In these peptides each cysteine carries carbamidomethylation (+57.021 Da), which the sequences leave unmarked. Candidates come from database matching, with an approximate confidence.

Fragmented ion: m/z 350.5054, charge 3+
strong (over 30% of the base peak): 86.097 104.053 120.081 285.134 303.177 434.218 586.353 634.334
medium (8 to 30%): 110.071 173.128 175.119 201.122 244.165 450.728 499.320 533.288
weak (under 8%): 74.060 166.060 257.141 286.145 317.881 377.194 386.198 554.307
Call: MFHTVMGAR
Probability correct: 99%
Mods: none | Monoisotopic mass: 1048.4946 Da | Precursor mass error: -0.3 ppm | Matched intensity: 70% | Organism: Pseudomonas putida | Precursor neutral mass: 1048.494 Da
Peak identities:
74.060	imm T
104.053	imm M
110.071	imm H
120.081	imm F
173.128	internal TV-CO
175.119	y1
201.122	internal TV
257.141	internal FH-CO
285.134	internal FH
303.177	y3
377.194	y7-H2O^2
386.198	y7^2
434.218	y4
450.728	y8-H2O^2
533.288	y5
634.334	y6

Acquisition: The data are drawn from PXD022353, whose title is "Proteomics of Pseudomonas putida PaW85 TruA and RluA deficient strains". The sample derives from Pseudomonas putida KT2440. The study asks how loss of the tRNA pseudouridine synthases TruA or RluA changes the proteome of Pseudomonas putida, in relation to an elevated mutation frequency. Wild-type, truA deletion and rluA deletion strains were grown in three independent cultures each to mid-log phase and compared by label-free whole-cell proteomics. Enzyme: trypsin. The peptides were measured on LTQ Orbitrap XL.